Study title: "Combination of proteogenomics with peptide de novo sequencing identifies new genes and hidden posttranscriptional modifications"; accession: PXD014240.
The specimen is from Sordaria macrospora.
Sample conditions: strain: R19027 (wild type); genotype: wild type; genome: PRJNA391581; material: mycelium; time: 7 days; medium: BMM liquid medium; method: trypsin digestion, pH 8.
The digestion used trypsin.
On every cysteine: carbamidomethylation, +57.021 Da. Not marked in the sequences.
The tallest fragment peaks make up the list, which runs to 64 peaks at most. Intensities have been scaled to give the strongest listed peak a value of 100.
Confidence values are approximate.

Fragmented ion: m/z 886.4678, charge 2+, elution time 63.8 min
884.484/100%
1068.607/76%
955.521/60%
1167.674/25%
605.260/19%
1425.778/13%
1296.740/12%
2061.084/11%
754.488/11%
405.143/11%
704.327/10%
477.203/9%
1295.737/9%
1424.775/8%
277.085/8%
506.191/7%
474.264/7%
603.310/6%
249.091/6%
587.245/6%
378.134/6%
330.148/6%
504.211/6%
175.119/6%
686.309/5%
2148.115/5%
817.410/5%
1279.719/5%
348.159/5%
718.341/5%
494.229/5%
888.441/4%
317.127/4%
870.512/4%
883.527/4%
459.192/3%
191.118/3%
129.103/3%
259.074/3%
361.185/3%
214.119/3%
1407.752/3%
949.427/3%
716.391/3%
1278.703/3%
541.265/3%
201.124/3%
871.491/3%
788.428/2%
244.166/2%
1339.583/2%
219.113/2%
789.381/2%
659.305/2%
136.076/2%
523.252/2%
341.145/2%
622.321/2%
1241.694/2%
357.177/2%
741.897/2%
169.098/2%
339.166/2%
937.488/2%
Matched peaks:
884.484,y8
1068.607,y10
955.521,y9
1167.674,y11
605.260,b5
1425.778,y13 M+1
1296.740,y12 M+1
405.143,int. M(+15.99)EQ
704.327,b6
477.203,b4
1295.737,y12
1424.775,y13
277.085,int. M(+15.99)E
506.191,int. TM(+15.99)EQ
474.264,y4
603.310,y5
249.091,int. TM(+15.99)
587.245,b5-H2O
378.134,int. TM(+15.99)E
330.148,b3-H2O
504.211,int. M(+15.99)EQV
175.119,y1
817.410,b7
348.159,b3
888.441,b8
459.192,b4-H2O
259.074,int. M(+15.99)E-H2O
361.185,y3
1407.752,y13-NH3
716.391,y6
1278.703,y12-NH3
541.265,b5-CH4SO
201.124,b2
357.177,int. EQV
169.098,int. AP
339.166,int. EQV-H2O
Top hit: VTM(+15.99)EQVLAPAIELGER
Match probability: 99%
Precursor mass error: +1.4 ppm; Intensity explained: 82%; Backbone bonds with an ion: 12 of 15; Protein: Lincomycin-condensing protein lmbA (SMACR_04456, A0A8S8ZUP2); Location: 152-167; Organism: Sordaria macrospora